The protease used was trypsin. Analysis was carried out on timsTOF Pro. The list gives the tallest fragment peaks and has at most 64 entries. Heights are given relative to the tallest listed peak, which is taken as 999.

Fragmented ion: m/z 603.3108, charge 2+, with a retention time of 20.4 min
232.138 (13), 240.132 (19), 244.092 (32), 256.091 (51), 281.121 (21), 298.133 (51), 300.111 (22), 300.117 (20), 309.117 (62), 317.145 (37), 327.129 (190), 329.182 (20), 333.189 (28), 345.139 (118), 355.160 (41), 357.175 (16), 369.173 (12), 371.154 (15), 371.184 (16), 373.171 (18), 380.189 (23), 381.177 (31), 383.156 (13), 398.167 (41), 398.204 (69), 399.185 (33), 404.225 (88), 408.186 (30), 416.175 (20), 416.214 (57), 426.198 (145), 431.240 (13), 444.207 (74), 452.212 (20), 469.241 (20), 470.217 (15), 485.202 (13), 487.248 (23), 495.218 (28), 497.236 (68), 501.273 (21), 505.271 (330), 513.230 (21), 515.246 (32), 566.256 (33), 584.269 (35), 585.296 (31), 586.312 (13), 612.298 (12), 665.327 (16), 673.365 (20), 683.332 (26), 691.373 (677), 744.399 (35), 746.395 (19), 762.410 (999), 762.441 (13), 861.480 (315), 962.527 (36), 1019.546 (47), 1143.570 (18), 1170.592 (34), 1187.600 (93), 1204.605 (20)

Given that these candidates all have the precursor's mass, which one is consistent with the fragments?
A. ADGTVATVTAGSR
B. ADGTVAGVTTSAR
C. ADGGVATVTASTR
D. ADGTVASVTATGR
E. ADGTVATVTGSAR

D

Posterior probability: 0.99
Annotated peaks: 232.14: y2, 244.09: b3, 317.15: a4, 327.13: b4-18, 329.18: int GTVA, 333.19: y3, 345.14: b4, 373.17: int DGTV, 404.23: y4, 416.21: a5, 426.20: b5-18, 431.24: y9^2, 444.21: b5, 487.25: a6, 497.24: b6-18, 501.27: y11-18^2, 505.27: y5, 515.25: b6, 584.27: b7-18, 673.37: y7-18, 683.33: b8-18, 691.37: y7, 744.40: y8-18, 762.41: y8, 861.48: y9, 962.53: y10, 1019.55: y11